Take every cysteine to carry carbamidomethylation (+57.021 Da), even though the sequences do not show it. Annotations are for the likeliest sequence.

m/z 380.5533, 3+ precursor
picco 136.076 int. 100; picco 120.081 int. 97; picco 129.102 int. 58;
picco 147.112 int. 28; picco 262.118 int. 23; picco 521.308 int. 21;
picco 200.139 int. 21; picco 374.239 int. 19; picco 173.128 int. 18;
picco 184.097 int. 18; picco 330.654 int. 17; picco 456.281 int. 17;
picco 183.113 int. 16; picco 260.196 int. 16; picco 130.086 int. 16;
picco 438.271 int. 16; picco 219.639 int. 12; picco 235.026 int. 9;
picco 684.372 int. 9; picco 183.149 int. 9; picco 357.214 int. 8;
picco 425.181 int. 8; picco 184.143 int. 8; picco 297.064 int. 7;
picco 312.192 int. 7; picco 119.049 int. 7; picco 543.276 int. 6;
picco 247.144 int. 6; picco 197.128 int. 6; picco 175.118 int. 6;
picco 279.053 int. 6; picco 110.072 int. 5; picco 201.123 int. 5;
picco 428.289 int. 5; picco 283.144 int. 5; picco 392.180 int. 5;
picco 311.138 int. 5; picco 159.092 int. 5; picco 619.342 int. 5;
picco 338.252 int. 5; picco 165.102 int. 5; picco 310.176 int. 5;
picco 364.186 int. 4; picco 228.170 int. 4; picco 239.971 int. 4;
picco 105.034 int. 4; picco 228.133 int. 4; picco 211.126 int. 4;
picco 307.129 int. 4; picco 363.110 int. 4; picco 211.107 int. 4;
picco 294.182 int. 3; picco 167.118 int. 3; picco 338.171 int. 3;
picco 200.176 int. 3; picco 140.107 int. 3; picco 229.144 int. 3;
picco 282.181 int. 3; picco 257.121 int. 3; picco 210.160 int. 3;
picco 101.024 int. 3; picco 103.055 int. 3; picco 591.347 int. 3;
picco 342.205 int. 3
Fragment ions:
  120.081 Imm-F
  129.102 y1-H2O
  130.086 y1-NH3
  136.076 Imm-Y
  147.112 y1
  200.139 internal NI-CO
  200.176 a2
  210.160 b2-H2O
  219.639 b3-H2O++
  228.133 internal NI
  228.170 b2
  260.196 y2
  262.118 internal FN
  283.144 internal YF-CO
  310.176 b4++
  311.138 internal YF
  357.214 y3-NH3
  364.186 internal K(+100.02)Y-CO
  374.239 y3
  392.180 internal K(+100.02)Y
  425.181 internal YFN
  428.289 a3
  438.271 b3-H2O
  456.281 b3
  521.308 y4
  591.347 a4
  619.342 b4
  684.372 y5
Putative IDs:
1) KVK(+100.02)YFNIK [98%]
Elemental formula: C55H86N12O14 | Mass error: -0.5 ppm | Matched intensity: 70% | Bond coverage: 6 of 7 | Protein: Thioredoxin reductase 2, mitochondrial (Txnrd2, Q9JLT4) | Residues: 151-158 | Neutral mass: 1138.638 Da | Order taken from the database: K1-V2

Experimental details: Biological source: Mus musculus. Experimental condition: strain: C57BL/6; material: brain tissue; treatment: sham (saline injection); time: 3 days after surgery; extract: succinyllysine-enriched peptides. Digested with trypsin. Tandem mass spectra were obtained on Q Exactive HF by means of HCD fragmentation.